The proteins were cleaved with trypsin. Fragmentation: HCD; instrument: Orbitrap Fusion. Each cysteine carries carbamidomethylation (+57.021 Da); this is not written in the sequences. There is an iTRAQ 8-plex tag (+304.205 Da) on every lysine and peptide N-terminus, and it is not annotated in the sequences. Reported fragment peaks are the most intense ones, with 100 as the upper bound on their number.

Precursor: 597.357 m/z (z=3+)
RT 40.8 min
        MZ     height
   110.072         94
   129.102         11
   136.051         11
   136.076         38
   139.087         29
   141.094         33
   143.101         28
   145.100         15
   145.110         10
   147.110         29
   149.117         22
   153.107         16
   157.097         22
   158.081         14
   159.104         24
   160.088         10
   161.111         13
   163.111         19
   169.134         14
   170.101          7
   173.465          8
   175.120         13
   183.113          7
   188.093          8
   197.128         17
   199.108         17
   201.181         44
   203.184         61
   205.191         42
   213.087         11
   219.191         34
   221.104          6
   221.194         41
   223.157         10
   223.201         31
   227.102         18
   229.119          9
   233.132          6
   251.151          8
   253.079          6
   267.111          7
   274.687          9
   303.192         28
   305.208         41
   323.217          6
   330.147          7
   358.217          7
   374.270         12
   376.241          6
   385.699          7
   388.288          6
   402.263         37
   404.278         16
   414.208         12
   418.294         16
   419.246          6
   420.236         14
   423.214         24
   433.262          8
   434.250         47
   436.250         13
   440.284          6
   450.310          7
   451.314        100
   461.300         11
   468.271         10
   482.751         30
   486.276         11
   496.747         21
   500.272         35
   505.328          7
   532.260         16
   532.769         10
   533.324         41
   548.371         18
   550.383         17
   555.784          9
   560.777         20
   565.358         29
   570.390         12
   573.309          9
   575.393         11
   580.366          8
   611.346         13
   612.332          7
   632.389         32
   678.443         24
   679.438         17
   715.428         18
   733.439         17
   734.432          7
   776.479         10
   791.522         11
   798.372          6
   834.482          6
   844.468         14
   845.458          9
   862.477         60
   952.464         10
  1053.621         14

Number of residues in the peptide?
Length: 10 residues.

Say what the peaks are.
451.314: y1
110.072: H immonium
862.477: b5
434.250: b1
533.324: b2
500.272: b6++
632.389: b3
565.358: y2
678.443: y3
715.428: b4-H2O
733.439: b4
844.468: b5-H2O
791.522: y4
505.328: a2
834.482: a5

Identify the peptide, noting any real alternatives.
EVVTEHLINK 99%

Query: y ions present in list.
y1, y2, y3 and y4.